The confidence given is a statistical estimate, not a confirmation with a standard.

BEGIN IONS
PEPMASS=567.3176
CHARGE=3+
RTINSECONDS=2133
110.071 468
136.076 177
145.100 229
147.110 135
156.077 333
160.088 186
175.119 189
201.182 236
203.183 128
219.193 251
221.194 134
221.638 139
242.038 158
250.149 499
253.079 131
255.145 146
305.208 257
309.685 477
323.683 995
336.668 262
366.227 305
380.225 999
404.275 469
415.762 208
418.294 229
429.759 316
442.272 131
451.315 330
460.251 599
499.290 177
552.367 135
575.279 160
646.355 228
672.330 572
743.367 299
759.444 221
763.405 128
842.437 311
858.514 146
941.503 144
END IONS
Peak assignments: y1 +R at 175.119 | y4 +TSP at 460.251 | y5 +D at 575.279 | y6 +P at 672.330 | y6^2 at 336.668 | y7 +A at 743.367 | y8 +V at 842.437 | y9 +V at 941.503 | b1 +[+304.2054]-H at 442.272 | b1^2 at 221.638 | b2 +G at 499.290 | b2^2 at 250.149 | b3 +F at 646.355 | b3^2 at 323.683 | b4 +L at 759.444 | b4^2 at 380.225 | b5 +V at 858.514 | b5^2 at 429.759 | y2-NH3 at 255.145 | imm H at 110.071
Plausible peptides:
* [+304.2054]-HGFLVVAPDTSPR [99%]
PTMs: an iTRAQ 8-plex tag on the N-terminus; Formula: C70[13C]7H122N21[15N]O21; Calculated mass: 1698.9360 Da; From protein: S-formylglutathione hydrolase (C7M84_002158, A0A3R7QHJ7); Precursor neutral mass: 1698.931 Da; Order not fixed by the main ion series: T10-P12

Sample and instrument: Sampled organism(s): Penaeus vannamei. The proteins had been digested by trypsin. MS used: Q Exactive HF.